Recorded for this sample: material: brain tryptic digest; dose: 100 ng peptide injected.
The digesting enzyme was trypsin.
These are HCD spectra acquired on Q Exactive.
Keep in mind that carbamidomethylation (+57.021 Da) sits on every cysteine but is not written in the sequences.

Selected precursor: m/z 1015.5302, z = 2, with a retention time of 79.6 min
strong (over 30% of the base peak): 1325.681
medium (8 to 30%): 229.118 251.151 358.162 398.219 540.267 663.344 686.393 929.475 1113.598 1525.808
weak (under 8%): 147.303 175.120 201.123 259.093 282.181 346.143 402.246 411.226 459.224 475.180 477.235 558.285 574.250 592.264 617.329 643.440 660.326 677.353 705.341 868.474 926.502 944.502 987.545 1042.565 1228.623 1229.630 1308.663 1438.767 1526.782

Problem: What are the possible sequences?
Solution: VEEFSLPDALNEGQVQVR
Confidence in the match: fairly confident, 90%

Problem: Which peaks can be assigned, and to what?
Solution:
y1+ 175.120
y3+ 402.246
y6+ 686.393
y8+ 929.475
y9+ 1042.565
y10+ 1113.598
y11+ 1228.623
y12+ 1325.681
y12++ 663.344
y13+ 1438.767
y14+ 1525.808
b2+ 229.118
b3+ 358.162
b5+ 592.264
b6+ 705.341
y12-NH3+ 1308.663
b5-H2O+ 574.250
a2+ 201.123
a6+ 677.353
int(EE) 259.093
int(EFSL) 477.235
y11+ M+1 1229.630

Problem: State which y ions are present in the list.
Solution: y1, y3, y6, y8, y9, y10, y11, y12, y13 and y14.

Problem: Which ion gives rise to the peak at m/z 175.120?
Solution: The signal at m/z 175.120 corresponds to y1+, namely the last residue (R), charge 1+.

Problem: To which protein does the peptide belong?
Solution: Prostaglandin reductase 2 (Ptgr2, Q8VDQ1), residues 25 to 42.

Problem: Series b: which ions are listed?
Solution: b2, b3, b5 and b6.